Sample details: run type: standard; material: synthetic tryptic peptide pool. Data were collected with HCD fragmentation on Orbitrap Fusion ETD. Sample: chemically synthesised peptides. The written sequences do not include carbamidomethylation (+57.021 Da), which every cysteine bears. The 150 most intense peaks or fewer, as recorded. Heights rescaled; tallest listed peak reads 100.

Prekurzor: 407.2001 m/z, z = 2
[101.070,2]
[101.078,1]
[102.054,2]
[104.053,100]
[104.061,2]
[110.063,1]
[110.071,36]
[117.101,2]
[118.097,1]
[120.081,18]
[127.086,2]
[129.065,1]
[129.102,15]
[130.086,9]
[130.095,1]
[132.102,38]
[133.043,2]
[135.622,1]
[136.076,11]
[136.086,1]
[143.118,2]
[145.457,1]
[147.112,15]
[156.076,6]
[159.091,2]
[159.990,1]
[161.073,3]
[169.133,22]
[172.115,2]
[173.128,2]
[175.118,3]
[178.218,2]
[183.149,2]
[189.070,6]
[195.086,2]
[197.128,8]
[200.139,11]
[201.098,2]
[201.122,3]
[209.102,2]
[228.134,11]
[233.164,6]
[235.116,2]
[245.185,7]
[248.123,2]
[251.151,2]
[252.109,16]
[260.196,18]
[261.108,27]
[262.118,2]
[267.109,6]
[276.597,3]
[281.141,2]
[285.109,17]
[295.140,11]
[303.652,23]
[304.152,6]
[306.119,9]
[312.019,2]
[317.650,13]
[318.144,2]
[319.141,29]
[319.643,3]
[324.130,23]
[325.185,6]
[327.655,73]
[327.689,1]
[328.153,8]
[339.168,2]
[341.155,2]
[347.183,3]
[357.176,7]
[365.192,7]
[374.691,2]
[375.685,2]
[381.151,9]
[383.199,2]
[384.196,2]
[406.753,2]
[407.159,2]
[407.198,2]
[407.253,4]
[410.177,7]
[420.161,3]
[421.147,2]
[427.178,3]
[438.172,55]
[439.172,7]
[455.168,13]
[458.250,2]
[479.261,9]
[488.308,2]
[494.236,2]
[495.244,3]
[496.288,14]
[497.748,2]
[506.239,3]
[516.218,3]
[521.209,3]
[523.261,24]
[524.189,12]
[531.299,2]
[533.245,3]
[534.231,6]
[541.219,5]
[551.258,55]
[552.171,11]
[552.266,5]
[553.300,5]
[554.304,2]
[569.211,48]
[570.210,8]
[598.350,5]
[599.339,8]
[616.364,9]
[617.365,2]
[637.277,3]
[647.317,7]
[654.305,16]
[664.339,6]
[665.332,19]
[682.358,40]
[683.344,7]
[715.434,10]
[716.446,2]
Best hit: MGEHNLL 99%
Formula: C34H56N10O11S; Mass error: +0.7 ppm; Explained intensity: 41%; Backbone bonds with an ion: 6 of 6; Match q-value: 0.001; Cleavage: one end was not made by the enzyme
Annotated peaks: 102.054 imm E | 104.053 imm M | 110.071 imm H | 132.102 y1 | 161.073 a2 | 189.070 b2 | 245.185 y2 | 276.597 b5-NH3 2+ | 285.109 b5 2+ | 306.119 GEH-H2O internal | 324.130 GEH internal | 365.192 HNL internal | 381.151 EHN internal | 407.198 precursor 2+ | 427.178 a4 | 438.172 GEHN internal | 439.172 GEHN internal iso1 | 455.168 b4 | 479.261 y4-NH3 | 494.236 EHNL internal | 496.288 y4 | 541.219 a5 | 569.211 b5 | 570.210 b5 iso1 | 664.339 y6-H2O | 665.332 y6-NH3 | 682.358 y6